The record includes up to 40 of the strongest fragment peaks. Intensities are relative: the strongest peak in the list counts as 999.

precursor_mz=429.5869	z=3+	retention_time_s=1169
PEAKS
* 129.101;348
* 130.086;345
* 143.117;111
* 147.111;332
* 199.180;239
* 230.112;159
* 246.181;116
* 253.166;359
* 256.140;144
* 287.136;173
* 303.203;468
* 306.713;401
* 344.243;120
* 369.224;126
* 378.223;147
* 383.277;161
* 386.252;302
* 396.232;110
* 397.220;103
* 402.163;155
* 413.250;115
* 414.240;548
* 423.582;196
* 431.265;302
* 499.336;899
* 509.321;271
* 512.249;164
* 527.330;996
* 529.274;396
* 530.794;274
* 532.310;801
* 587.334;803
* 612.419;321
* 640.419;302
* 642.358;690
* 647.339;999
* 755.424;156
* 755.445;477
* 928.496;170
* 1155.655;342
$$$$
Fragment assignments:
| m/z | ion |
|---|---|
| 147.111 | y1 |
| 246.181 | y2 |
| 303.203 | y3 |
| 431.265 | y4 |
| 532.310 | y5 |
| 647.339 | y6 |
| 530.794 | y10²⁺ |
| 587.334 | y11²⁺ |
| 383.277 | b3 |
| 527.330 | b5 |
| 640.419 | b6 |
| 755.445 | b7 |
| 378.223 | b7²⁺ |
| 129.101 | y1-H2O |
| 130.086 | y1-NH3 |
| 413.250 | y4-H2O |
| 414.240 | y4-NH3 |
| 1155.655 | y11-H2O |
| 509.321 | b5-H2O |
| 369.224 | b7-H2O²⁺ |
| 199.180 | a2 |
| 499.336 | a5 |
| 612.419 | a6 |
| 423.582 | p-H2O³⁺ |
| 230.112 | internal TQ |
| 287.136 | internal TQG |
| 402.163 | internal DTQG |
Leading candidate: IIRGSLDTQGVK, 0.99
Chemical formula: C55H99N17O18
Theoretical neutral mass: 1285.7354 Da
Error: +2.7 ppm
Matched intensity: 76%
Backbone bonds with an ion: 10 of 11
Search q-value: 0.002
Precursor neutral mass: 1285.739 Da
Order not fixed by the main ion series: G4-S5

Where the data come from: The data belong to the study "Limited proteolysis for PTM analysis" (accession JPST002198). Proteins were subjected to digestion with trypsin. Instrument of acquisition: TripleTOF 5600.